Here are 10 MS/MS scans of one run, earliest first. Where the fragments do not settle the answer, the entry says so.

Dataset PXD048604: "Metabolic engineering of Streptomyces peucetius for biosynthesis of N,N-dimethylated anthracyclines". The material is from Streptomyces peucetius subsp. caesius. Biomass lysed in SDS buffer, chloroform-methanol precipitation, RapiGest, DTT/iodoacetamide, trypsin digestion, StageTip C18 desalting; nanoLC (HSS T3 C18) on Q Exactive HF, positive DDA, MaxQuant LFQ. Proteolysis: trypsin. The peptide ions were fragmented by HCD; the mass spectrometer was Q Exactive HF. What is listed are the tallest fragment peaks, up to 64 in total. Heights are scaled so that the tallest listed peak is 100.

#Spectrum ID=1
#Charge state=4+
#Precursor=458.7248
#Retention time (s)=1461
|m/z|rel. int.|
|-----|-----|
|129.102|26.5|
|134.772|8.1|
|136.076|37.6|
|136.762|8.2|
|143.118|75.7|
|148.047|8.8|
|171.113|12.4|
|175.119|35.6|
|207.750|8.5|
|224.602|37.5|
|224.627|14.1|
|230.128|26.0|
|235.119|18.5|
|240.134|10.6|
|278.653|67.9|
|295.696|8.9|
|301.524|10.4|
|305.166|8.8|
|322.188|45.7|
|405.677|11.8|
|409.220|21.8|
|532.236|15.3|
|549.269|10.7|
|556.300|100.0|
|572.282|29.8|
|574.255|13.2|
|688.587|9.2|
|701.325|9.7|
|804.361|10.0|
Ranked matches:
- AVQEKYQANEDPHFR: 90%
Backbone bonds with an ion: 5 of 14 | From protein: Superoxide dismutase, Ni (sodN, A0ABY6IBF2)
Annotated peaks: b5 556.300, a2 143.118, b5^2 278.653, y2 322.188, imm(Y) 136.076, y1 175.119, b10-18^2 572.282, y3^2 230.128, internal PH 235.119, b2 171.113, internal QEKY 549.269, y2-17 305.166

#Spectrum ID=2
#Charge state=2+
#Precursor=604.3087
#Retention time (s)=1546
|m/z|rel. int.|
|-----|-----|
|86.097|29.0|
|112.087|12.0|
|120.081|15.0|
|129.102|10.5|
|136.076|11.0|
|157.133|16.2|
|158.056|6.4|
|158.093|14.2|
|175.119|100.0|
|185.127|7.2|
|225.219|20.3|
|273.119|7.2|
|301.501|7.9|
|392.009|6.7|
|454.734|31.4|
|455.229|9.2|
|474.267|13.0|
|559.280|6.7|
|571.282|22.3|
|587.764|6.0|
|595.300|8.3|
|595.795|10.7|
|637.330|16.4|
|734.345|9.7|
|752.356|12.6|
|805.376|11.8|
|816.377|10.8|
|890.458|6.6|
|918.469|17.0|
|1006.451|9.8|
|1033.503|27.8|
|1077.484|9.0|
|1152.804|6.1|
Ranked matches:
- LADRDYALDR: 99%
Backbone bonds with an ion: 8 of 9 | From protein: Glycine dehydrogenase (decarboxylating) (gcvP, A0ABY6I1X6)
Annotated peaks: y1 175.119, y7^2 454.734, imm(L/I) 86.097, b9 1033.503, b5 571.282, b8 918.469, y5 637.330, a2 157.133, y1-17 158.093, y4 474.267, y6 752.356, imm(R-17) 112.087, b7 805.376, imm(Y) 136.076, parent-17^2 595.795, y8-17 1006.451, b6 734.345, y9-17 1077.484, parent-18^2 595.300, y2-17 273.119, b2 185.127, y7-18 890.458

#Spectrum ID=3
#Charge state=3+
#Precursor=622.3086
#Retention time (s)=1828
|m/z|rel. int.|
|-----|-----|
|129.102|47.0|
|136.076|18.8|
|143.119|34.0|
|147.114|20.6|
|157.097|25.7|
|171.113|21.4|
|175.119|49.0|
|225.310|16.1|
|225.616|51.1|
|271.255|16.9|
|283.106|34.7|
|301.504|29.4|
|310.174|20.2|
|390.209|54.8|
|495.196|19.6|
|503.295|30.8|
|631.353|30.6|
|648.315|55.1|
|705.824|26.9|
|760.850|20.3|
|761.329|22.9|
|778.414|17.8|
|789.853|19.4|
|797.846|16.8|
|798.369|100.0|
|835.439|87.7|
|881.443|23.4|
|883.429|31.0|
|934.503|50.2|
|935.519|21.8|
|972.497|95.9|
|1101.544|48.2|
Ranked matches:
- VGIGQDGHEHGFQLSQR: 50%
- VGIGQDGHEHGFQISQR: 50%
Annotated peaks (best match): y14^2 798.369, y8 972.497, y7 835.439, y11^2 648.315, y3 390.209, y1 175.119, y9 1101.544, a2 129.102, internal GI-28 143.119, y16^2 883.429, y4 503.295, y5 631.353, y12^2 705.824, b2 157.097, internal GI 171.113, y13-18^2 760.850, y14-17^2 789.853, y6 778.414

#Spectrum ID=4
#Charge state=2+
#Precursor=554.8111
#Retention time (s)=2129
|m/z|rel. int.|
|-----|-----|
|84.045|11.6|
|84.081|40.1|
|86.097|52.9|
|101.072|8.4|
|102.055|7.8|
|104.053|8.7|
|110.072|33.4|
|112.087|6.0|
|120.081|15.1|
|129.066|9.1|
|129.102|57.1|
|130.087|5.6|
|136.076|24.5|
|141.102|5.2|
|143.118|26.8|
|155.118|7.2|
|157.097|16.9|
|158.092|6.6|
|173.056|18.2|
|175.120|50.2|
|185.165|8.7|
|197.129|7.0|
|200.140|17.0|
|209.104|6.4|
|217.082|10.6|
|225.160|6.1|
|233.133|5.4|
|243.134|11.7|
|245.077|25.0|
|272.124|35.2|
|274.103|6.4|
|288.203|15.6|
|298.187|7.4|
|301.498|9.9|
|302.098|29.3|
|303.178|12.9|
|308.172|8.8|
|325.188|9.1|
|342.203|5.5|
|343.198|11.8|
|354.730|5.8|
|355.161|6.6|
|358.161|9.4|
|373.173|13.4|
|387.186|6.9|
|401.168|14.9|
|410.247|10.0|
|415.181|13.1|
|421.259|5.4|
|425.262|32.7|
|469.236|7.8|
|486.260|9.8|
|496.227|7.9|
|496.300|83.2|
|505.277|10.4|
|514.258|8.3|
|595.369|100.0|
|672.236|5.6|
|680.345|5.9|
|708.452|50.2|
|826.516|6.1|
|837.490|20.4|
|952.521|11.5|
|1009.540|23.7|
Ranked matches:
- VGDELVAHLR: 99%
Backbone bonds with an ion: 9 of 9 | From protein: Alanine racemase (OGH68_18520, A0ABY6IC14)
Annotated peaks: y5 595.369, y4 496.300, a2 129.102, imm(L/I) 86.097, y1 175.120, y6 708.452, b3 272.124, imm(H) 110.072, y3 425.262, internal GDE 302.098, internal DE 245.077, y9 1009.540, y7 837.490, internal GD 173.056, b2 157.097, y2 288.203, b4 401.168, a4 373.173, internal GDEL 415.181, internal EL 243.134, imm(E-18) 84.045, y8 952.521, internal DE-28 217.082, y9^2 505.277, y7-18^2 410.247, a5 486.260, internal DEL 358.161, internal VAH 308.172, b5 514.258, imm(E) 102.055, y5^2 298.187, y1-17 158.092, internal AH 209.104, imm(R-17) 112.087, y6^2 354.730, internal ELV 342.203, internal LVAH 421.259

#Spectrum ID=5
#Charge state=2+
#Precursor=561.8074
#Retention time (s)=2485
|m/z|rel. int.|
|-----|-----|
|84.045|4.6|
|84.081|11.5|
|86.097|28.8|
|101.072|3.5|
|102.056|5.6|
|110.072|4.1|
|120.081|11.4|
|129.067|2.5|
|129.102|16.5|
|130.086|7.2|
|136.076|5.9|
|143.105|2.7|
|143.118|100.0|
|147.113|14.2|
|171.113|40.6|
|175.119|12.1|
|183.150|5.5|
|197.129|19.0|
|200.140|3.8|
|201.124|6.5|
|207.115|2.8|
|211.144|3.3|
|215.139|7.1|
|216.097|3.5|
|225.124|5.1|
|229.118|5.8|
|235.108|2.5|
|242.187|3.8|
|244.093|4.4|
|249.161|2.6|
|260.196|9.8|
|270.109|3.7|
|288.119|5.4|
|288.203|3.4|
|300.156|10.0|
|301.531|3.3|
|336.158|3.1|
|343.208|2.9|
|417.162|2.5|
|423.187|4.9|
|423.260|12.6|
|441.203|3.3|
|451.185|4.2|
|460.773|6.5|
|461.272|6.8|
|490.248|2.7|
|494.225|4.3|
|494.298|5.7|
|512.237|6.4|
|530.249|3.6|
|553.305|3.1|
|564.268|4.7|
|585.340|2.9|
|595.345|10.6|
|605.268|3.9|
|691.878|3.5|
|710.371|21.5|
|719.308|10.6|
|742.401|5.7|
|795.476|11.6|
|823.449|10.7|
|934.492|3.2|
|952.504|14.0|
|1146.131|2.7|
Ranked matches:
- AVEIDTAYLK: 99%
Backbone bonds with an ion: 8 of 9 | From protein: Probable allantoicase (alc, A0ABY6IEF8)
Annotated peaks: a2 143.118, b2 171.113, imm(L/I) 86.097, y6 710.371, y1-18 129.102, y1 147.113, y8 952.504, y3 423.260, imm(K-17) 84.081, y7 823.449, y5 595.345, b3 300.156, y2 260.196, y1-17 130.086, internal VE-28 201.124, imm(Y) 136.076, internal VE 229.118, y4 494.298, imm(E) 102.056, internal DTA 288.119, imm(E-18) 84.045, internal DTAY 451.185, y2-18 242.187, internal DTA-18 270.109, y8-18 934.492, internal TAY 336.158, internal AY 235.108
Further peaks fit a co-eluting peptide: RFDADNPAPLIEAPR [z=3] - y1 175.119, y3 343.208, y5 585.340, b5 605.268, b6 719.308, y7 795.476

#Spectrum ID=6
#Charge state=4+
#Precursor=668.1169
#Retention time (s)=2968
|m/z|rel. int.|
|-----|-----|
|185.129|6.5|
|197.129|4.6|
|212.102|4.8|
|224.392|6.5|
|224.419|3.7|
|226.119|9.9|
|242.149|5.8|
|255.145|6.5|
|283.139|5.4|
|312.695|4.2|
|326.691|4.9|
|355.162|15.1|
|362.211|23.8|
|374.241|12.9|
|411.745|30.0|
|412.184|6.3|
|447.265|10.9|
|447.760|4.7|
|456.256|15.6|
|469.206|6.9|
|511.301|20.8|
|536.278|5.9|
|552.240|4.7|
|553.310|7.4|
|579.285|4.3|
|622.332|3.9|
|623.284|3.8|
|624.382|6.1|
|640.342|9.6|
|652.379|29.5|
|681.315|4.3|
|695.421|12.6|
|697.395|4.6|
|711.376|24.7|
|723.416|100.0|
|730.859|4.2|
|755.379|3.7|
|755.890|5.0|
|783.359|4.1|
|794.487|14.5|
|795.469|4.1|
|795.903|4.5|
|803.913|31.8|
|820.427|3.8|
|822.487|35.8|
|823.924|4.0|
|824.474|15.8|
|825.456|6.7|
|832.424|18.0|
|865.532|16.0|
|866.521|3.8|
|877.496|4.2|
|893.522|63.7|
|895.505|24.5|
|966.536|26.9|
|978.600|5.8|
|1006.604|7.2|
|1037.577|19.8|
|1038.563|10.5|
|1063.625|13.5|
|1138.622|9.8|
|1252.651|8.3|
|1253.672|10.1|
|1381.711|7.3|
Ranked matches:
- RIGEPVAVALGPGAENTAAALAEHGAVK: 99%
Backbone bonds with an ion: 18 of 27
Annotated peaks: b7 723.416, b9 893.522, b8 822.487, y17^2 803.913, b8^2 411.745, b6 652.379, y10 966.536, y7 711.376, y9 895.505, b7^2 362.211, y5 511.301, y11 1037.577, y18^2 832.424, a9 865.532, b4 456.256, internal PGAE 355.162, a8 794.487, b11 1063.625, y4 374.241, a7 695.421, b9^2 447.265, internal PGA 226.119, y12 1138.622, y6 640.342, b5 553.310, y14 1381.711, b10 1006.604, internal PGAEN 469.206, internal AL 185.129, a6 624.382, y17^3 536.278, internal AVA 242.149, internal GPGA 283.139, b6^2 326.691, internal GPG 212.102, internal PV 197.129, y9-18 877.496, y6-18 622.332, y16^2 755.379

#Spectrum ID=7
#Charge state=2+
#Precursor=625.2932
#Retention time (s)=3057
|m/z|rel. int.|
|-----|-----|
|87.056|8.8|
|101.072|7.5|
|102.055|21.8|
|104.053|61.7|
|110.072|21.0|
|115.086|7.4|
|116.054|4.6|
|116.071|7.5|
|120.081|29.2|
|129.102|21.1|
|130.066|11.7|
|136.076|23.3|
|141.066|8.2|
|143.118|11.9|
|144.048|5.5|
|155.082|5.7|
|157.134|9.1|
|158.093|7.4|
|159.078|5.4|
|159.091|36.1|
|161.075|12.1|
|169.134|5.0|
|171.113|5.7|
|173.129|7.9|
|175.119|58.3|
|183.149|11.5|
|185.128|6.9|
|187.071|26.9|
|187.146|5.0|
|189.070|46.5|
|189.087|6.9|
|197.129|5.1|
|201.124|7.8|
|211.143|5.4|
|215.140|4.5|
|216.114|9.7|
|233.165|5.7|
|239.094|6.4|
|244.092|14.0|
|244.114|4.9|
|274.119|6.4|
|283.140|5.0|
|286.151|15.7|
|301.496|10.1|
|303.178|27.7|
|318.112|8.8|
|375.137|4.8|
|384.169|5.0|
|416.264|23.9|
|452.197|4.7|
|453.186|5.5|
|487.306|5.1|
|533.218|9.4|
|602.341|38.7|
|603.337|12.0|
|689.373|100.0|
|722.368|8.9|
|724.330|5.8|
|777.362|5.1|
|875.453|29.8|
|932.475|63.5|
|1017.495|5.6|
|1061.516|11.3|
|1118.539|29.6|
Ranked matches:
- MGEGWSWIQR: 99%
Backbone bonds with an ion: 9 of 9 | From protein: Cob(I)yrinic acid a,c-diamide adenosyltransferase (cobO, A0ABY6I384)
Annotated peaks: y5 689.373, y7 932.475, imm(M) 104.053, y1 175.119, b2 189.070, y4 602.341, imm(W) 159.091, y6 875.453, y9 1118.539, y2 303.178, internal GE 187.071, y3 416.264, imm(E) 102.055, y2-17 286.151, internal GEG 244.092, a2 161.075, y8 1061.516, b3 318.112, imm(Q) 101.072, y1-17 158.093, internal WS 274.119, internal GE-28 159.078, b4 375.137

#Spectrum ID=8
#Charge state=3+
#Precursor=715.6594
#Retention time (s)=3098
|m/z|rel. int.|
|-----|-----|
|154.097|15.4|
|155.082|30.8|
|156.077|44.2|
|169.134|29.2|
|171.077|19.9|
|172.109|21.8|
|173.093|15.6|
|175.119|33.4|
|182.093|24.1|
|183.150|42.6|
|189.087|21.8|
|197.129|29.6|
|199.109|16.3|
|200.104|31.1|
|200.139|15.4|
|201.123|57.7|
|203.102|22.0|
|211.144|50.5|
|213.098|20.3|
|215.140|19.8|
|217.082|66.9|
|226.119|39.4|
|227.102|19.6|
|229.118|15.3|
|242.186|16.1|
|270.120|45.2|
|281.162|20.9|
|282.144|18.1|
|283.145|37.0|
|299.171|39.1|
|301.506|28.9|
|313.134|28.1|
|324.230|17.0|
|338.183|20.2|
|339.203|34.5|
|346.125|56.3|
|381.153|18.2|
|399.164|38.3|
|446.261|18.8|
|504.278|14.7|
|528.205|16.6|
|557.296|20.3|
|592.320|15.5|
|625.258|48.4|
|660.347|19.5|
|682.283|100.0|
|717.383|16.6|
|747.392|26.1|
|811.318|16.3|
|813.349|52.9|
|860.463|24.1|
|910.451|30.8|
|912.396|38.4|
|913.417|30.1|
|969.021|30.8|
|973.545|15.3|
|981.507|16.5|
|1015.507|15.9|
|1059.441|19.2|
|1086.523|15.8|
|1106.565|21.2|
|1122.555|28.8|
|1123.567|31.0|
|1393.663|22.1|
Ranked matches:
- TDEIAKVEEAFTEGPEEGGH: 99%
Backbone bonds with an ion: 12 of 19
Annotated peaks: y7 682.283, b2 217.082, b3 346.125, y6 625.258, y3 270.120, y1 156.077, y4 399.164, y6^2 313.134, a2 189.087, y2 213.098, y10 1059.441, y4-18 381.153, y5 528.205, y8 811.318, b9 1015.507, b10 1086.523

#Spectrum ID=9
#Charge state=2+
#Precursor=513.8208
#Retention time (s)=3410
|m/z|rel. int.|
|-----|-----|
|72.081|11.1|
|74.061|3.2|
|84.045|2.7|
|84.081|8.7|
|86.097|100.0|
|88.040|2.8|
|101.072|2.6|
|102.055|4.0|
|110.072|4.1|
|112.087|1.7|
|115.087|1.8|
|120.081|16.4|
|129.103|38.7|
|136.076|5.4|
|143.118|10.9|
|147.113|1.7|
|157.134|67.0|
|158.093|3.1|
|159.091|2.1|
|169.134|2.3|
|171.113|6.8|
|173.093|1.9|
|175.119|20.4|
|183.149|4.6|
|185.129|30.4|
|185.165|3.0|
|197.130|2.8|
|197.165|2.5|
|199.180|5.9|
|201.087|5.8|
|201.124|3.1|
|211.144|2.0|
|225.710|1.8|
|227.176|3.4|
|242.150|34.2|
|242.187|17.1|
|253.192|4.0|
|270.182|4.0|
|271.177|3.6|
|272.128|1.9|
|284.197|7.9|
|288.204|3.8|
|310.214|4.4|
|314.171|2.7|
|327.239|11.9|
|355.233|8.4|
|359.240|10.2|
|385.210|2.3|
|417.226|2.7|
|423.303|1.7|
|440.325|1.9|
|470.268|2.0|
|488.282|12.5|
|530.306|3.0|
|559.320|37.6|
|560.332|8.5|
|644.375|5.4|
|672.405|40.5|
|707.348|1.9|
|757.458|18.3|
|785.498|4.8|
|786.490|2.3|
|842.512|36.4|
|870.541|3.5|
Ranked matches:
- ALGLLAEALR: 99%
Backbone bonds with an ion: 8 of 9 | From protein: Insulinase family protein (OGH68_27900, A0ABY6IIH3)
Annotated peaks: imm(L/I) 86.097, a2 157.134, y6 672.405, y5 559.320, y8 842.512, b3 242.150, b2 185.129, y1 175.119, y4 488.282, a4 327.239, internal LG-28 143.118, y3 359.240, b4 355.233, internal LGL 284.197, internal LG 171.113, internal LL-28 199.180, internal AE 201.087, imm(E) 102.055, y2 288.204, y2-17 271.177, internal LL 227.176, y1-17 158.093, imm(E-18) 84.045, internal LAE 314.171, internal LAEA 385.210, y4-18 470.268, internal AE-28 173.093, imm(R-17) 112.087

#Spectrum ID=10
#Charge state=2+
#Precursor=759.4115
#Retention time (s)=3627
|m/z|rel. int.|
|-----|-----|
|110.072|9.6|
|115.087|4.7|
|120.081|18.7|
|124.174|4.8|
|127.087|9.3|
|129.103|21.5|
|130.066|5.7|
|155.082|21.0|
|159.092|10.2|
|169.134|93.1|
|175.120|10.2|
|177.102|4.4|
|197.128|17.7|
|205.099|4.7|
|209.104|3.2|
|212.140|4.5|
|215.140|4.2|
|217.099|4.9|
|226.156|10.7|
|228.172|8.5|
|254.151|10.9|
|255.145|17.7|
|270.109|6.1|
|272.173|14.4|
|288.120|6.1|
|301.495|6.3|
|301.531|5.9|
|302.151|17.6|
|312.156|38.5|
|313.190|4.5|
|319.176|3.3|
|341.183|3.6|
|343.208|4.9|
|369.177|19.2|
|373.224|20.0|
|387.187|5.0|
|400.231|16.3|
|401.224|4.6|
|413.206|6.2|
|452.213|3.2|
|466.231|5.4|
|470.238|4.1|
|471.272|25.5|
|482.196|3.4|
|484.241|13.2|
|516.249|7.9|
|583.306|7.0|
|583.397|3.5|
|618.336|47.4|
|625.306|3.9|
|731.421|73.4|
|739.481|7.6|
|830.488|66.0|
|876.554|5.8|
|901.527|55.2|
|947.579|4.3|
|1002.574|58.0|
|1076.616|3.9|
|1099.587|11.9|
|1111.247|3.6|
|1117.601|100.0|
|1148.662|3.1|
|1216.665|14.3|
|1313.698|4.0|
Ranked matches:
- FGPVDTAVLFAGAPR: 99%
Backbone bonds with an ion: 13 of 14
Annotated peaks: y11 1117.601, internal PV-28 169.134, y7 731.421, y8 830.488, y10 1002.574, y9 901.527, y6 618.336, internal PVD 312.156, y5 471.272, internal GP 155.082, a4 373.224, internal GPVD 369.177, imm(F) 120.081, y2-17 255.145, internal PV 197.128, b3 302.151, y4 400.231, y2 272.173, y12 1216.665, internal PVDTA 484.241, y11-18 1099.587, internal GPV 254.151, y1 175.120, internal GP-28 127.087, b5 516.249, internal PVDTAV 583.306, internal PVDT 413.206, internal DTA-18 270.109, internal DTA 288.120, internal VDTA 387.187, y3 343.208, b2 205.099, b4 401.224, a2 177.102